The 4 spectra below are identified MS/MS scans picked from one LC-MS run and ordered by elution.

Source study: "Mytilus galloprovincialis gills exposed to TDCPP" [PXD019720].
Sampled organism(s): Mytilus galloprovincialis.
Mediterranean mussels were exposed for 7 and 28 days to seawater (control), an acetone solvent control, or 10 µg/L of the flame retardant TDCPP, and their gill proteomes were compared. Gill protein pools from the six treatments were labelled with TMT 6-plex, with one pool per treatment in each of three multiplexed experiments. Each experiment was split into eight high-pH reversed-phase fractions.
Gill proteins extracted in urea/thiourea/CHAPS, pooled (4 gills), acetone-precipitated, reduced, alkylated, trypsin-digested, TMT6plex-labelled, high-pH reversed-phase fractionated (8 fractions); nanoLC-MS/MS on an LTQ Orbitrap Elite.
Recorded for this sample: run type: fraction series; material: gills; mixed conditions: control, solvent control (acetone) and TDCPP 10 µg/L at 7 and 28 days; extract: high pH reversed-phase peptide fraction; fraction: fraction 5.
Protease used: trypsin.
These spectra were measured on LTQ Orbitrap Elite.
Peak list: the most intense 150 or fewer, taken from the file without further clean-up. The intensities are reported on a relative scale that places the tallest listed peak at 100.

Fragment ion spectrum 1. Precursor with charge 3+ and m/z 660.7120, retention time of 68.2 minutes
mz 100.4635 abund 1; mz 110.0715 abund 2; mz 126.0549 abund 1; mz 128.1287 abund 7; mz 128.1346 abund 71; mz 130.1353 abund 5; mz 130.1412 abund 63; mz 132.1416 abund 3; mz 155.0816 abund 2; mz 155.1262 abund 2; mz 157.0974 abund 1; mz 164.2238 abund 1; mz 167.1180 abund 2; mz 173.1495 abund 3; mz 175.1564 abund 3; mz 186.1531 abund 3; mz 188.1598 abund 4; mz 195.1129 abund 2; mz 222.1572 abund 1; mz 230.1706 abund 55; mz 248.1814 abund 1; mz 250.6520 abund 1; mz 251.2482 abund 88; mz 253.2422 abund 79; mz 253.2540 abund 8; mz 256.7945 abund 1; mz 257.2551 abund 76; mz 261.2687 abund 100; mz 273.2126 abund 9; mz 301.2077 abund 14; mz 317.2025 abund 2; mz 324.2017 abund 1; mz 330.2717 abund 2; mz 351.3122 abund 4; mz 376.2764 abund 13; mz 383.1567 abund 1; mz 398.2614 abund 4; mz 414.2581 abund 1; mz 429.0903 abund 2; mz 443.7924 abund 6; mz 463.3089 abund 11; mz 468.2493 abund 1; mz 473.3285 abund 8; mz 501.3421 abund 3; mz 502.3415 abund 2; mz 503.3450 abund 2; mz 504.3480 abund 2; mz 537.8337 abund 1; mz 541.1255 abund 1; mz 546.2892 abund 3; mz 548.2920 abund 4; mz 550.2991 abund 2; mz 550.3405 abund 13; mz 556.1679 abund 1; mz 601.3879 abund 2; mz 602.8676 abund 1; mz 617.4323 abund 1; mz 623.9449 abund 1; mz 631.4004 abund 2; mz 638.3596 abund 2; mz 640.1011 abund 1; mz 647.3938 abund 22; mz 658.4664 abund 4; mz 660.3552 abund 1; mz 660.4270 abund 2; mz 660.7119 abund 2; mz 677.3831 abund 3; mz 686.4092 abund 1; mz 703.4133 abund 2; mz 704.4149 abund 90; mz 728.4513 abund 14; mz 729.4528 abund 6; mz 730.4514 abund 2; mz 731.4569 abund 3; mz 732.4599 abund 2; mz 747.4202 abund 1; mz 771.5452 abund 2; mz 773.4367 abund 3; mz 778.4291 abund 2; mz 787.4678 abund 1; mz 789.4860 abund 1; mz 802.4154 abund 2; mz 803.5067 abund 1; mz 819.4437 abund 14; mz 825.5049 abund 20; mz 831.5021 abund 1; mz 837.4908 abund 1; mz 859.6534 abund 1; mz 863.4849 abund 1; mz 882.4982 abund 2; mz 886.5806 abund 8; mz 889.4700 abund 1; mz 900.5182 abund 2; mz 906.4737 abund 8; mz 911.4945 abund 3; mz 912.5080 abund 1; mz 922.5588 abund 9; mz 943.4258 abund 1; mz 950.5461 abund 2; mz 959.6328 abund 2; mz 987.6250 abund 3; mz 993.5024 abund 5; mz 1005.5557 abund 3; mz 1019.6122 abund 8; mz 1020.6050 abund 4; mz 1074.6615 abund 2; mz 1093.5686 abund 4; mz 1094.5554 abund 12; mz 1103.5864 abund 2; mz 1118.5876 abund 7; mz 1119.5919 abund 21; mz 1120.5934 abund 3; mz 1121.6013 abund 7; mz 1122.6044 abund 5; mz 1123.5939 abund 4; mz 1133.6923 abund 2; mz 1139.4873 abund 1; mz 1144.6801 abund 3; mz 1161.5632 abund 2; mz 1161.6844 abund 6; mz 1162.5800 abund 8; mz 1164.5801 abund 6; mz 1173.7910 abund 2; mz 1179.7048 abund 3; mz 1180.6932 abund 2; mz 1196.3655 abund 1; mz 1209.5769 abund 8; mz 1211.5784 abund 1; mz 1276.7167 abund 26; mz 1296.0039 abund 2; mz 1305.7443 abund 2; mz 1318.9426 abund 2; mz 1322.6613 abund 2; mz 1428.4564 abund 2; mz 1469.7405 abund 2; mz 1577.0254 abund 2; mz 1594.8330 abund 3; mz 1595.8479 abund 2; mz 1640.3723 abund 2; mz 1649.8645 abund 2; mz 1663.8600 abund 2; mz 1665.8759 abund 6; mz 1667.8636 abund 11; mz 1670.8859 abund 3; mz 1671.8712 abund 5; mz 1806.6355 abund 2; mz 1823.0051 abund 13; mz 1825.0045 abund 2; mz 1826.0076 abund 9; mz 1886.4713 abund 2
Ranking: {"[TMT6plex]-AK[TMT6plex]LDTSSN[Deamidated]GPSSK[TMT6plex]": 0.99}
Labelled peaks: y1 = 376.2764, y2 = 463.3089, y3 = 550.3405, y4 = 647.3938, y4^2 = 324.2017, y5 = 704.4149, y6 = 819.4437, y7 = 906.4737, y8 = 993.5024, y9 = 1094.5554, y10 = 1209.5769, y11 = 1322.6613, b1 = 301.2077, b2 = 658.4664, b3 = 771.5452, b4 = 886.5806, b4^2 = 443.7924, b5 = 987.6250, b6 = 1074.6615, b6^2 = 537.8337, b7 = 1161.6844, b8 = 1276.7167, y5-18 = 686.4092, y6-17 = 802.4154, a1 = 273.2126, a5 = 959.6328, a7 = 1133.6923, parent^3 = 660.7119, intact tag = 230.1706, reporter ion = 128.1287, reporter ion = 128.1346, reporter ion = 130.1353, reporter ion = 130.1412

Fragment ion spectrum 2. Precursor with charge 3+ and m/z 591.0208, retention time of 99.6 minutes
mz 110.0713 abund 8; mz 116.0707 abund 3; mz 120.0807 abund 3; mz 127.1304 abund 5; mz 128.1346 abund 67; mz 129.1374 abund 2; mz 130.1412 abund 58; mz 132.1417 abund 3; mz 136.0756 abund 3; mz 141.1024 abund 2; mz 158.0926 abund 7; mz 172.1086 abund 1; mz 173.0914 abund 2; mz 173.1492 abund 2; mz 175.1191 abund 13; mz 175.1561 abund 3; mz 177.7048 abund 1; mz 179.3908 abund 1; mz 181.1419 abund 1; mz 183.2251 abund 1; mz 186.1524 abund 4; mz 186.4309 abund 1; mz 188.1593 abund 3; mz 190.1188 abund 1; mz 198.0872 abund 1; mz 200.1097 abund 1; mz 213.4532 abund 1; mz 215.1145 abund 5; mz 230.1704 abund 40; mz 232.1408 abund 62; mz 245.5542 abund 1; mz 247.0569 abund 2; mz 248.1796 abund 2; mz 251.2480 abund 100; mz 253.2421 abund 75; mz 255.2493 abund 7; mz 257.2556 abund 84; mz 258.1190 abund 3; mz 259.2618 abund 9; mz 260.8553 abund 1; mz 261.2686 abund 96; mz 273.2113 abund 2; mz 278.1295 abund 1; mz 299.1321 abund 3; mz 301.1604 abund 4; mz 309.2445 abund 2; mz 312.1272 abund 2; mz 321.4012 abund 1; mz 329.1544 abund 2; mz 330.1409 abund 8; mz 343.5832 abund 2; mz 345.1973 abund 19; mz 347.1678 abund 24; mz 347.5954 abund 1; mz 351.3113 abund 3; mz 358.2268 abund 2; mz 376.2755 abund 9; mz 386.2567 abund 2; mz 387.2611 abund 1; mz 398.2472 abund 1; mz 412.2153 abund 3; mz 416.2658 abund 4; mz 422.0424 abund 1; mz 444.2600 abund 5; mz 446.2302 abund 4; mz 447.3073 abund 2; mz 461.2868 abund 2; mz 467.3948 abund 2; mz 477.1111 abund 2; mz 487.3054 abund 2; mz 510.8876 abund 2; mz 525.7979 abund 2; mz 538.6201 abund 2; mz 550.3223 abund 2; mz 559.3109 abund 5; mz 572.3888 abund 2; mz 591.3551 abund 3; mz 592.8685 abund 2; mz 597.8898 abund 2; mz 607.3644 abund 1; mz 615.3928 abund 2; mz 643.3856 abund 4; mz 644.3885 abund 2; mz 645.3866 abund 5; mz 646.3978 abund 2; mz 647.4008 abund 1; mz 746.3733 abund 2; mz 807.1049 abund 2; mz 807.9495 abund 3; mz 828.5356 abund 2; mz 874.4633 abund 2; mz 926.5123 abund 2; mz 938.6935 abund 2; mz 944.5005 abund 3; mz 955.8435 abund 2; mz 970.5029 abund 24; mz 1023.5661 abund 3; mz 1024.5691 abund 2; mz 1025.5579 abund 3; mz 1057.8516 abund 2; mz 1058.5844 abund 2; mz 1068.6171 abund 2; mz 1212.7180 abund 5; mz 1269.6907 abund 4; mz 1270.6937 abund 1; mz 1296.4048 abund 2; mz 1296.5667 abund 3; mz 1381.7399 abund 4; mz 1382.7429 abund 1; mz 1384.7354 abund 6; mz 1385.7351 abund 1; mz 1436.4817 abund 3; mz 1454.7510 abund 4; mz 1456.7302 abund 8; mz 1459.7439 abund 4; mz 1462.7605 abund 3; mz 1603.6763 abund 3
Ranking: {"[TMT6plex]-DVK[TMT6plex]PSNILVN[Deamidated]GR": 0.99}
Labelled peaks: y1 = 175.1191, y2 = 232.1408, y3 = 347.1678, y4 = 446.2302, y5 = 559.3109, y9 = 970.5029, b1 = 345.1973, b2 = 444.2600, b6^2 = 550.3223, b7 = 1212.7180, y1-17 = 158.0926, y2-17 = 215.1145, y3-18 = 329.1544, y3-17 = 330.1409, a2 = 416.2658, int PSN = 299.1321, int PSNI = 412.2153, reporter ion = 127.1304, reporter ion = 128.1346, reporter ion = 129.1374, reporter ion = 130.1412

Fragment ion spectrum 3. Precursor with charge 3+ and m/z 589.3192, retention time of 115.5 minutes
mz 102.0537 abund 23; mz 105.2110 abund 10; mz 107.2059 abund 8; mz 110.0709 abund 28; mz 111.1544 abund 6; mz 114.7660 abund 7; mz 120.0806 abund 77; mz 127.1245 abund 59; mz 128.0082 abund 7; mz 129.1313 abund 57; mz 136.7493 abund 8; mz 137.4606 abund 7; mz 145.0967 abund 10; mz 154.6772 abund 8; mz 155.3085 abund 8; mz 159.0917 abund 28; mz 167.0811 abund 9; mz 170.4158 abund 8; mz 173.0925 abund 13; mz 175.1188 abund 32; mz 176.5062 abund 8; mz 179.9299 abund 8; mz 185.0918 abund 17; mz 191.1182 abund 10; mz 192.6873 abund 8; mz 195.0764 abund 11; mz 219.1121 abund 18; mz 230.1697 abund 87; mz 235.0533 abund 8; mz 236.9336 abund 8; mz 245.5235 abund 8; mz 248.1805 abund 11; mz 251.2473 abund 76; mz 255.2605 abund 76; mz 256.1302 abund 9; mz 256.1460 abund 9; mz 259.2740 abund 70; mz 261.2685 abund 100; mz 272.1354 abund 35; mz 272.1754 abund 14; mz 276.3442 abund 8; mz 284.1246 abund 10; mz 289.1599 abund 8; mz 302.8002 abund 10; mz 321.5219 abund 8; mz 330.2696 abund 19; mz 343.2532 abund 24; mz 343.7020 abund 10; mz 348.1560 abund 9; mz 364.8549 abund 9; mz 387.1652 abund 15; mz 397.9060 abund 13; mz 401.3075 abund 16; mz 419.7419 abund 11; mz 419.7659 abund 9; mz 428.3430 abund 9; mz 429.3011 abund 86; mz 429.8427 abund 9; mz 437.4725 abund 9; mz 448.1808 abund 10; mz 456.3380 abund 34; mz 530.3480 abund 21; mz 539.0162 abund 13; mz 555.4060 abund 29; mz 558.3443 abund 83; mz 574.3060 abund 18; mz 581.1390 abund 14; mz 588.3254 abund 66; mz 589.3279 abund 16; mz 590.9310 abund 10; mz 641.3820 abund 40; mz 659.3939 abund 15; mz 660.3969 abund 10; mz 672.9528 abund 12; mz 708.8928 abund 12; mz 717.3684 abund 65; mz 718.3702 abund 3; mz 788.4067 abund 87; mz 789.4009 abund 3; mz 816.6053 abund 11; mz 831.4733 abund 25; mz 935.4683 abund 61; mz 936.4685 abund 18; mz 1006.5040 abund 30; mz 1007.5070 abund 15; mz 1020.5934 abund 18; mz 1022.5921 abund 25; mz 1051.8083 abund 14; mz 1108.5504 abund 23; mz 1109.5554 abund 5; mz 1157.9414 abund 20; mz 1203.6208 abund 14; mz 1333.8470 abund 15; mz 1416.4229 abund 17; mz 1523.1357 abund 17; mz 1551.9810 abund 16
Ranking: {"K[TMT6plex]AETTAFAEWINR": 0.98}
Labelled peaks: y1 = 175.1188, y2 = 289.1599, y5 = 717.3684, y6 = 788.4067, y7 = 935.4683, y8 = 1006.5040, b2 = 429.3011, b3 = 558.3443, b4 = 659.3939, b6 = 831.4733, y2-17 = 272.1354, b4-18 = 641.3820, a1 = 330.2696, a2 = 401.3075, a3 = 530.3480, int FAE = 348.1560, int AEW = 387.1652, E immonium = 102.0537, F immonium = 120.0806, W immonium = 159.0917, intact tag = 230.1697, reporter ion = 127.1245, reporter ion = 129.1313, b4 iso1 = 660.3969, y5 iso1 = 718.3702, y7 iso1 = 936.4685, y8 iso1 = 1007.5070

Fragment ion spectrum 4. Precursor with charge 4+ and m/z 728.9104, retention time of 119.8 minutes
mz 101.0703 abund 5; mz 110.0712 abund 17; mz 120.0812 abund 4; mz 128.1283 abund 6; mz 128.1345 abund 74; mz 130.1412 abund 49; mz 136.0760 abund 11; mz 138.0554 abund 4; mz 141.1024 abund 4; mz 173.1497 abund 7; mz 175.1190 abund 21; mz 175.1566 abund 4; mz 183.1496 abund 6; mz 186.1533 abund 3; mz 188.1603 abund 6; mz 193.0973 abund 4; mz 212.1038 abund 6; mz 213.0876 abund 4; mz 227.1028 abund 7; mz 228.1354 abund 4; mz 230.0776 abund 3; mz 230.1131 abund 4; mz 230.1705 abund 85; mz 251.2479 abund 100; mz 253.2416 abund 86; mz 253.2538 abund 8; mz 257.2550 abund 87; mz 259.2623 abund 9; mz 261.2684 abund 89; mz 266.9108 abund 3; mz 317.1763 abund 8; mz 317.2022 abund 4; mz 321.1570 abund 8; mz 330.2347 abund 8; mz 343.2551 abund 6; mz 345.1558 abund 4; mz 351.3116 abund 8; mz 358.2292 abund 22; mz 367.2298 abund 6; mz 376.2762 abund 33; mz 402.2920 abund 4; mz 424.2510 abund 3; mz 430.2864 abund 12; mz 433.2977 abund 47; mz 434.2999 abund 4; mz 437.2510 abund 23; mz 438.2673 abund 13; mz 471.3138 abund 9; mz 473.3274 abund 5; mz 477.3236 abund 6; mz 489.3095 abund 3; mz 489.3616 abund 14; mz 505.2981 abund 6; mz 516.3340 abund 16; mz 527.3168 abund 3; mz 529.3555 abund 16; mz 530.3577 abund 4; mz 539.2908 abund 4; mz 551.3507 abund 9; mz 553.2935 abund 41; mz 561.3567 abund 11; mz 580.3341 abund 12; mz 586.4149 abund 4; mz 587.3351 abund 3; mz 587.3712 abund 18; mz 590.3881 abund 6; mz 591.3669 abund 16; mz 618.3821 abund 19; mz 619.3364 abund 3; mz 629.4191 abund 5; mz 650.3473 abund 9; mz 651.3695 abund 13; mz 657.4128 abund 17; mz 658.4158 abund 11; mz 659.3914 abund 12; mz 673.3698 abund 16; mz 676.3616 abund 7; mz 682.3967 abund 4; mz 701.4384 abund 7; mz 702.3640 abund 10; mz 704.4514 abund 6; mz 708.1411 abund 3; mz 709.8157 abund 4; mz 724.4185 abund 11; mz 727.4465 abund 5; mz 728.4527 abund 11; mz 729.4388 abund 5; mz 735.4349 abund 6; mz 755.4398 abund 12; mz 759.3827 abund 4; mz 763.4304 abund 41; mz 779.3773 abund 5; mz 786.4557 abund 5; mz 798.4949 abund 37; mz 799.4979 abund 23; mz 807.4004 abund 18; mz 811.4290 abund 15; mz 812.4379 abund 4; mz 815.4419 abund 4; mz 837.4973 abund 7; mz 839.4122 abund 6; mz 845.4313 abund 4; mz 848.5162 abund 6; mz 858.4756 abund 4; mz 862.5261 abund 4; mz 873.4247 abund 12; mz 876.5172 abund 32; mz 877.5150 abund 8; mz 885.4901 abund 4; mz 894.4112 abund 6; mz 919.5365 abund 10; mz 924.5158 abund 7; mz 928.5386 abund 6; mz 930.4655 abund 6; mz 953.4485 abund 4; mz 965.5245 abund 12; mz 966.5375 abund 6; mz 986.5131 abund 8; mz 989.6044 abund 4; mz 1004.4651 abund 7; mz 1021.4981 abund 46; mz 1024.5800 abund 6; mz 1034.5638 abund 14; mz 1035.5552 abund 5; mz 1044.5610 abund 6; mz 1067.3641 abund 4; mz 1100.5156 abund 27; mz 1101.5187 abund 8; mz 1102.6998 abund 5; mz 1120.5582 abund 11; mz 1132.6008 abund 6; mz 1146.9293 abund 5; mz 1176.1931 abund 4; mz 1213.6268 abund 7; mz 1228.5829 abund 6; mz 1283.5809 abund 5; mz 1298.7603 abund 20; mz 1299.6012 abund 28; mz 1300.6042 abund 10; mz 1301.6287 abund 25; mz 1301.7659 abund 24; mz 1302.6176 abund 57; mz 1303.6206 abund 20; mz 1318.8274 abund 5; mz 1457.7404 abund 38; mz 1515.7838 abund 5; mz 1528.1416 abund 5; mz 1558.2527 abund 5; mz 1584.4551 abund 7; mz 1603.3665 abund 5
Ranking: {"[TMT6plex]-HGEPILILNK[TMT6plex]DDVETQAM[Oxidation]GK[TMT6plex] isolated at M+1": 0.99}
Labelled peaks: y1 = 376.2762, y2 = 433.2977, y3 = 580.3341, y4 = 651.3695, b1 = 367.2298, b2 = 424.2510, b3 = 553.2935, b4 = 650.3473, b5 = 763.4304, b6 = 876.5172, b7 = 989.6044, y3-64 = 516.3340, y4-64 = 587.3712, a5 = 735.4349, a6 = 848.5162, Q immonium = 101.0703, H immonium = 110.0712, intact tag = 230.1705, reporter ion = 128.1283, reporter ion = 128.1345, reporter ion = 130.1412, y2 iso1 = 434.2999, b6 iso1 = 877.5150